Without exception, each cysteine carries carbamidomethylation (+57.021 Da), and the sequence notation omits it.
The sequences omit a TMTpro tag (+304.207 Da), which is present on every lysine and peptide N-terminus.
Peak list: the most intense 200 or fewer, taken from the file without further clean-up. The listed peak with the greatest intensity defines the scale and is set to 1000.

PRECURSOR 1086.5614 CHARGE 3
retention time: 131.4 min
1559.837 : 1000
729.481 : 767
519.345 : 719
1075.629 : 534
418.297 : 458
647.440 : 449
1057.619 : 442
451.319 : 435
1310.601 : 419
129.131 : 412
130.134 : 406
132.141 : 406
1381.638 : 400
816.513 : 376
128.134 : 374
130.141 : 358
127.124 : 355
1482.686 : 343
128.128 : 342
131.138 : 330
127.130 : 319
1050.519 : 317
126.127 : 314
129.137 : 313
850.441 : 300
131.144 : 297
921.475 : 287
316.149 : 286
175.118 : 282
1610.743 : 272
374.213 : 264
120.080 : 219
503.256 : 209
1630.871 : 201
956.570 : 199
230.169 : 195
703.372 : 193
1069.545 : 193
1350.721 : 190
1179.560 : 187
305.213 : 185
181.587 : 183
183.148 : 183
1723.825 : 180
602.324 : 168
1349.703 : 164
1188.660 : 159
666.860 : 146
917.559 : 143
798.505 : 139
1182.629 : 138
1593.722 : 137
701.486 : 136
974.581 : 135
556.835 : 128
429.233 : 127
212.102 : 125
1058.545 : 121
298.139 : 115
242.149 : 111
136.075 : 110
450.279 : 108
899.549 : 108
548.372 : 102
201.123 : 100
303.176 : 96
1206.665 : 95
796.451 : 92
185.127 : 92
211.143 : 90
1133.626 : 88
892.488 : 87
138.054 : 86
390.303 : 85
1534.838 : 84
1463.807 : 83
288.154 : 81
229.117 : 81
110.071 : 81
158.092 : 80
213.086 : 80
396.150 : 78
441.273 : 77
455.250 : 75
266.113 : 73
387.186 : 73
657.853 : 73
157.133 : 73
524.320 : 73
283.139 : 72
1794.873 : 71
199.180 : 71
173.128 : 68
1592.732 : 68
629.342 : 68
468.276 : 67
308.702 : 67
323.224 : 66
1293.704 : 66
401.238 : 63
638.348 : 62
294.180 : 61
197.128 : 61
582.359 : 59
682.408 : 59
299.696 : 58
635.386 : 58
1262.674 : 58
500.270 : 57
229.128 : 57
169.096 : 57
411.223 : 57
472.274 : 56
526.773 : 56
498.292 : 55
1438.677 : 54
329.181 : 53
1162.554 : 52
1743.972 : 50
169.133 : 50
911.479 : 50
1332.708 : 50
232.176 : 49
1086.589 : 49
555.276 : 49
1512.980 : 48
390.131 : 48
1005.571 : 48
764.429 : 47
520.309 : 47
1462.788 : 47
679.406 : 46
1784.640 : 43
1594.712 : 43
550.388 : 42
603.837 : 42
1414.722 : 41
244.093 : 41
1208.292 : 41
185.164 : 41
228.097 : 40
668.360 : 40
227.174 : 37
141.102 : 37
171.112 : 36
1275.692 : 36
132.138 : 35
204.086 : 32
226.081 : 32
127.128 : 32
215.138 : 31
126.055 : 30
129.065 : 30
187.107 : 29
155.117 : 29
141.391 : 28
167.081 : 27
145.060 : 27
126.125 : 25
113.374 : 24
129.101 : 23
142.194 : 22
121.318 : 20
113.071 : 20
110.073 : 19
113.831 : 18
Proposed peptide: ITPLSTGTMSGLAIQTAMEEAFTVEAGAR
Estimated confidence: 99%
Not ruled out: nothing close
PTMs: only the fixed ones
Chemical formula: C134[13C]7H234N34[15N]2O47S2
Calculated mass: 3256.6644 Da
Protein's organism: Mus musculus
Stretches of unproven order: P3-L4, G27-A28
Ions assigned:
y1: 175.118
y3: 303.176
y4: 374.213
y5: 503.256
y6: 602.324
y7: 703.372
y8: 850.441
y9: 921.475
y10: 1050.519
y11: 1179.560
y12: 1310.601
y13: 1381.638
y14: 1482.686
y15: 1610.743
y16: 1723.825
y17: 1794.873
b1: 418.297
b2: 519.345
b4: 729.481
b5: 816.513
b6: 917.559
b7: 974.581
b8: 1075.629
b9: 1206.665
b10: 1293.704
b11: 1350.721
b12: 1463.807
b13: 1534.838
y1-17: 158.092
y2-17: 229.128
y15-18: 1592.732
y15-17: 1593.722
b5-18: 798.505
b6-18: 899.549
b7-18: 956.570
b8-18: 1057.619
b9-18: 1188.660
b10-18: 1275.692
b11-18: 1332.708
a1: 390.303
a4: 701.486
internal-AG: 129.065
internal-SG: 145.060
internal-LA-28: 157.133
internal-GL: 171.112
internal-LS-28: 173.128
internal-PL-28: 183.148
internal-LA: 185.127
internal-LS: 201.123
internal-PL: 211.143
internal-VE: 229.117
internal-IQ: 242.149
internal-SGLA: 329.181
internal-MEE: 390.131
imm. F: 120.080
tag ion: 305.213
tag reporter: 126.125
tag reporter: 126.127
tag reporter: 127.124
tag reporter: 127.128
tag reporter: 127.130
tag reporter: 128.128
tag reporter: 128.134
tag reporter: 129.131
tag reporter: 129.137
tag reporter: 130.134
tag reporter: 130.141
tag reporter: 131.138
tag reporter: 131.144
tag reporter: 132.138
tag reporter: 132.141
y15-17 13C: 1594.712

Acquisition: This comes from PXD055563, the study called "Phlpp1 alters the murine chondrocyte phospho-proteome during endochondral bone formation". The analysed material came from Mus musculus. Protease for the digest: trypsin. Which instrument? Orbitrap Fusion Lumos.